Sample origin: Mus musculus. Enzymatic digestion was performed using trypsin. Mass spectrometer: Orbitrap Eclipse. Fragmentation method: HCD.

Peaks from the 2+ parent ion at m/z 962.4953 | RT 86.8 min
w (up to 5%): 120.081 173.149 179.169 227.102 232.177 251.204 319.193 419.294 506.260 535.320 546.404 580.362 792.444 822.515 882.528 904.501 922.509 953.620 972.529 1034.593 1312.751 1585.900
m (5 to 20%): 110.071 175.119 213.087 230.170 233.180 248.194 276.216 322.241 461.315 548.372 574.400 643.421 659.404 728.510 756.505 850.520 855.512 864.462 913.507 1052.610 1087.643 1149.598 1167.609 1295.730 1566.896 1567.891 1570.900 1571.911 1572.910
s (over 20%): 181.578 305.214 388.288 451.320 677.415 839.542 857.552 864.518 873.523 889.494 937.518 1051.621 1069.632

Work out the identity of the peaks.
451.320 (y(1) +K[TMTpro]), 580.362 (y(2) +E), 677.415 (y(3) +P), 792.444 (y(4) +D), 889.494 (y(5) +P), 461.315 (b(1) +[TMTpro]-R), 574.400 (b(2) +L), 659.404 (y(3)-H2O), 972.529 (y(6)-H3PO4), 643.421 (b(3)-H3PO4), 756.505 (b(4)-H3PO4), 937.518 (b(5)-H3PO4), 1149.598 (b(7)-H3PO4), 546.404 (a(2)), 913.507 (precursor-H3PO4^2+), 305.214 (cleaved tag)

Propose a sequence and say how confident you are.
[TMTpro]-RLS[Phospho]LT[Phospho]PDPEK[TMTpro]
Probability correct: 99%